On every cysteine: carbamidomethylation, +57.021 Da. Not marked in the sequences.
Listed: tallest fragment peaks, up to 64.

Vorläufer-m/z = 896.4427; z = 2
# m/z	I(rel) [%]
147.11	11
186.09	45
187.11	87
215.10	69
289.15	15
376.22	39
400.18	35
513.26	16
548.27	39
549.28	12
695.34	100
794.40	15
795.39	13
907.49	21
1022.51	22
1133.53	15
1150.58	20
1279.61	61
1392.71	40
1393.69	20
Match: DVGQLEQDLVFGDAGTK
Assignment confidence: 0.99
Modifications: none
Elemental formula: C77H122N20O29
Calculated mass: 1790.8687 Da
Precursor mass error: +1.2 ppm
Bonds covered: 11 of 16
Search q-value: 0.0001
Precursor neutral mass: 1790.871 Da
Order not shown by the fragments: D1-V2, G3-Q4, G12-D13, A14-T16
Annotated peaks: 147.11 is y1, 186.09 is internal GQ, 187.11 is a2, 215.10 is b2, 376.22 is y4, 400.18 is b4, 513.26 is b5, 548.27 is y6, 695.34 is y7, 794.40 is y8, 907.49 is y9, 1022.51 is y10, 1150.58 is y11, 1279.61 is y12, 1392.71 is y13

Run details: The protease here was trypsin. For these measurements the instrument was Q Exactive.